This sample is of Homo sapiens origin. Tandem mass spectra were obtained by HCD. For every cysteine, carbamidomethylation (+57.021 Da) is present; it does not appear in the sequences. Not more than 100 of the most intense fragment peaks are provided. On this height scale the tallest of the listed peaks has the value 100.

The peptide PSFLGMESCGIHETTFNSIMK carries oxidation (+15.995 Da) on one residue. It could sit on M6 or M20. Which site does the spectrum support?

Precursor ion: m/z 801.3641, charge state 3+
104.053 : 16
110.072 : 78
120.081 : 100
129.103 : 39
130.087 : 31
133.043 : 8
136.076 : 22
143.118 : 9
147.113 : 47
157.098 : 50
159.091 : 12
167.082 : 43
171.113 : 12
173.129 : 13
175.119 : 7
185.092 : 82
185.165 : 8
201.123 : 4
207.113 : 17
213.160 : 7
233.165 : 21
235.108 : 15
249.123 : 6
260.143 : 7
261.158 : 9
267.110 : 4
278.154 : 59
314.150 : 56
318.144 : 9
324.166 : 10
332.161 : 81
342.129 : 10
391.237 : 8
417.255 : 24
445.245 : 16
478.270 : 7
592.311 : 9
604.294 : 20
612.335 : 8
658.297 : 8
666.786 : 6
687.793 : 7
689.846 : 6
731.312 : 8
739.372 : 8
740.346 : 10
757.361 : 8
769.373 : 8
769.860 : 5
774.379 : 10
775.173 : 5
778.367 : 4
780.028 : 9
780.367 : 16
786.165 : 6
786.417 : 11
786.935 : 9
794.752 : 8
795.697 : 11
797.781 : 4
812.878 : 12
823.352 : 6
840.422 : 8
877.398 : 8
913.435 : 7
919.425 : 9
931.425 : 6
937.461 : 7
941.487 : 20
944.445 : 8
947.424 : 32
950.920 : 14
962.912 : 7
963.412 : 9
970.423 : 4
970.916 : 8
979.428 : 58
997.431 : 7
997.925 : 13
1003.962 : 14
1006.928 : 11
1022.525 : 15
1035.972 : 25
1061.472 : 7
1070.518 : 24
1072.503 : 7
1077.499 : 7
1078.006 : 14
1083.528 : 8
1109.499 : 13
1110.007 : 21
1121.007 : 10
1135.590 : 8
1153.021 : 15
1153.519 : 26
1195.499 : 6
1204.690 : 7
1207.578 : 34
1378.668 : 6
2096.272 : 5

For y2 at 278.154, y9 at 1070.518 and y10 at 1207.578, M6 gives a match and placement on M20 gives none. The site turns out to be M6: PSFLGM[+15.9949]ESCGIHETTFNSIMK.

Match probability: 99%
Peaks accounted for: 147.11 (y1), 278.15 (y2), 391.24 (y3), 478.27 (y4), 592.31 (y5), 840.42 (y7), 1070.52 (y9), 1207.58 (y10), 604.29 (y10^2), 812.88 (y14^2), 877.40 (y15^2), 950.92 (y16^2), 979.43 (y17^2), 1035.97 (y18^2), 1109.50 (y19^2), 1153.02 (y20^2), 185.09 (b2), 332.16 (b3), 445.25 (b4), 666.79 (b12^2), 731.31 (b13^2), 962.91 (b17^2), 129.10 (y1-18), 130.09 (y1-17), 260.14 (y2-18), 947.42 (y17-64^2), 970.42 (y17-18^2), 970.92 (y17-17^2), 1077.50 (y19-64^2), 167.08 (b2-18), 314.15 (b3-18), 823.35 (b15-18^2), 997.43 (b18-18^2), 997.93 (b18-17^2), 157.10 (a2), 795.70 (p-17^3), 143.12 (internal LG-28), 171.11 (internal LG), 173.13 (internal SI-28), 201.12 (internal SI), 207.11 (internal SF-28), 233.17 (internal FL-28), 235.11 (internal SF), 249.12 (internal TF), 261.16 (internal FL), 267.11 (internal HE), 104.05 (immonium M), 110.07 (immonium H), 120.08 (immonium F), 133.04 (immonium C(cam)), 963.41 (b17^2 13C), 1078.01 (y19-64^2 13C), 1110.01 (y19^2 13C), 1153.52 (y20^2 13C)